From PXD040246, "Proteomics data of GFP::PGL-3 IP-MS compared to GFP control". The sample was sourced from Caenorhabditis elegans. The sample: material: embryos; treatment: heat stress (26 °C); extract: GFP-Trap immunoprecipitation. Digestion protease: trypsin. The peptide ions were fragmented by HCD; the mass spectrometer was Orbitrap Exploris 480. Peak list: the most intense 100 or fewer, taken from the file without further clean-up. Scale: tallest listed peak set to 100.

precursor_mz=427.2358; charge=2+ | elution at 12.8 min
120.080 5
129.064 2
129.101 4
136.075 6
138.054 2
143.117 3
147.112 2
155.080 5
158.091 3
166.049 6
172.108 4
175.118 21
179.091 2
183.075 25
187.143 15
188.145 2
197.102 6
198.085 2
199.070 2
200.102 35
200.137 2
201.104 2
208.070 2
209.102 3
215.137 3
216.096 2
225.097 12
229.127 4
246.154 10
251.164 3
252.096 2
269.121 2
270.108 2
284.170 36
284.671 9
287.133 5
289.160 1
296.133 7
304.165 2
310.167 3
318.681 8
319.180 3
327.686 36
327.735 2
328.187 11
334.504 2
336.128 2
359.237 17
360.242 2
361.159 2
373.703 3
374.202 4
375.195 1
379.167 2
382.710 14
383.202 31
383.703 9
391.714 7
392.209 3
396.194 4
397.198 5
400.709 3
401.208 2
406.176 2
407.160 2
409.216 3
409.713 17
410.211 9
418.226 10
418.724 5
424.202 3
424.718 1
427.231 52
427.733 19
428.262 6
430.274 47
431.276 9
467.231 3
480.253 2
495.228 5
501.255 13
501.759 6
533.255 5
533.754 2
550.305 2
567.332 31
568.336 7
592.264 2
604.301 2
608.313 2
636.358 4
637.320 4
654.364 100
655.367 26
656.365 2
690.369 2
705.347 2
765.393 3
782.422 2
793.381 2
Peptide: AQSHAIAR - 99%
Mods: none | Theoretical neutral mass: 852.4566 Da | Error: +0.5 ppm | Bonds covered: 7 of 7 | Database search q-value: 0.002 | Observed mass: 852.457 Da | Residues whose order the peaks leave open: none
Fragment assignments: 158.091 = y_1-NH3; 172.108 = a_2; 175.118 = y_1; 183.075 = b_2-NH3; 197.102 = SH-CO internal; 198.085 = QS-H2O internal; 200.102 = b_2; 201.104 = b_2 M+1; 209.102 = HA internal; 216.096 = QS internal; 225.097 = SH internal; 229.127 = y_2-NH3; 246.154 = y_2; 269.121 = b_3-H2O; 270.108 = b_3-NH3; 284.170 = y_5^2+; 284.671 = y_5^2+ M+1; 287.133 = b_3; 296.133 = SHA internal; 318.681 = y_6-H2O^2+; 319.180 = y_6-H2O^2+ M+1; 327.686 = y_6^2+; 328.187 = y_6^2+ M+1; 359.237 = y_3; 360.242 = y_3 M+1; 382.710 = y_7-H2O^2+; 383.202 = y_7-NH3^2+; 383.703 = y_7-NH3^2+ M+1; 391.714 = y_7^2+; 407.160 = b_4-NH3; 409.216 = SHAI internal; 418.226 = precursor-H2O^2+; 418.724 = precursor-H2O^2+ M+1; 427.231 = precursor^2+; 427.733 = precursor^2+ M+1; 430.274 = y_4; 431.276 = y_4 M+1; 467.231 = a_5; 495.228 = b_5; 550.305 = y_5-NH3; 567.332 = y_5; 568.336 = y_5 M+1; 608.313 = b_6; 636.358 = y_6-H2O; 654.364 = y_6; 655.367 = y_6 M+1; 656.365 = y_6 M+2; 765.393 = y_7-NH3; 782.422 = y_7